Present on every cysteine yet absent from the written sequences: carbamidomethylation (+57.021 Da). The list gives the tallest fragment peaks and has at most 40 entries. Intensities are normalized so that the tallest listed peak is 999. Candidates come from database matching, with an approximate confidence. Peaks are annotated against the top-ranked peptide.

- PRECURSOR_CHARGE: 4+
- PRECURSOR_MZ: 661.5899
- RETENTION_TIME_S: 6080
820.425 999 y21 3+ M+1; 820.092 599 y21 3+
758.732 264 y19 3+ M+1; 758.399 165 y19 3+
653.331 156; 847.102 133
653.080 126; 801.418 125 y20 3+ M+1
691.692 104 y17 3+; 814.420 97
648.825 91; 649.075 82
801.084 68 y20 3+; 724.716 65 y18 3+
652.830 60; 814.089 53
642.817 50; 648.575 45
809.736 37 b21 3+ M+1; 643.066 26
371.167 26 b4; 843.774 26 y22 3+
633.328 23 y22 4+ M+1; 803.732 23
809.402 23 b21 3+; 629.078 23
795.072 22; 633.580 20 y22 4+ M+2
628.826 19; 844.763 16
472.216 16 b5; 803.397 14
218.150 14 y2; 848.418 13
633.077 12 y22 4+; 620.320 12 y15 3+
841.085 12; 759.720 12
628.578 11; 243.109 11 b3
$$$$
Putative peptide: NAGQTVTIIAQYKPEEYSRFEAK
Probability correct: 90%
Other contenders: none in contention
Theoretical neutral mass: 2642.3340 Da; Bond coverage: 8 of 22; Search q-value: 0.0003; Residues the ladder does not order: T7-I8, I9-E21, A22-K23

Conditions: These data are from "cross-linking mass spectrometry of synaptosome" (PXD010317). Sample origin: Mus musculus. Cross-linking mass spectrometry with the MS-cleavable cross-linker DSSO was used to map protein-protein interactions and complex architecture in synaptosome and microsome fractions from mouse hippocampus and cerebellum. Each preparation was fractionated by strong cation exchange and the later, higher-charged fractions were analysed by LC-MS. Sample conditions: run type: fraction series; strain: C57BL/6; material: hippocampus; extract: synaptosome fraction; treatment: DSSO cross-linking; fraction: SCX fraction 17. The digesting enzyme was trypsin. Spectra from LTQ Orbitrap Elite, fragmentation method CID.